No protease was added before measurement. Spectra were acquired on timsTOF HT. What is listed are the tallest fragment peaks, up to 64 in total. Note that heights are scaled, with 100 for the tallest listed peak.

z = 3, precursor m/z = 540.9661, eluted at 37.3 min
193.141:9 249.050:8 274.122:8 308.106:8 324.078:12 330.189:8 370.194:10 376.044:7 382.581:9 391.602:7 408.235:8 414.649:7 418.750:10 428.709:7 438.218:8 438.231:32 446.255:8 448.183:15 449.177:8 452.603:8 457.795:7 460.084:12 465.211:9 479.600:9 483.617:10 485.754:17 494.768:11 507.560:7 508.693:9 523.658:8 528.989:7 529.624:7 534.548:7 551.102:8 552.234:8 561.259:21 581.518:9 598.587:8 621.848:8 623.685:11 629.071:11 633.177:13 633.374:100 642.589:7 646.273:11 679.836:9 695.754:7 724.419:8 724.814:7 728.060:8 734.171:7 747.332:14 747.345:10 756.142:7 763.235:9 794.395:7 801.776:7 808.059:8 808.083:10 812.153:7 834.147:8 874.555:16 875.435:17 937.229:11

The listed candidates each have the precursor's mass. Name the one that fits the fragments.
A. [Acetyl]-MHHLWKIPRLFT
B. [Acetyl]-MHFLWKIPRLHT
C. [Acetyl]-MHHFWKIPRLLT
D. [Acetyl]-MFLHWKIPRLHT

A - [Acetyl]-MHHLWKIPRLFT. Matched b and y ions: 9 for A, 1 for B, 2 for C and 1 for D.

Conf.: 99%
Fragment matches:
| m/z | ion |
|---|---|
| 438.218 | b6++ |
| 448.183 | b3 |
| 485.754 | b7-H2O++ |
| 494.768 | b7++ |
| 561.259 | b4 |
| 633.374 | y5 |
| 724.419 | y11++ |
| 747.345 | b5 |
| 874.555 | y7 |
| 875.435 | b6 |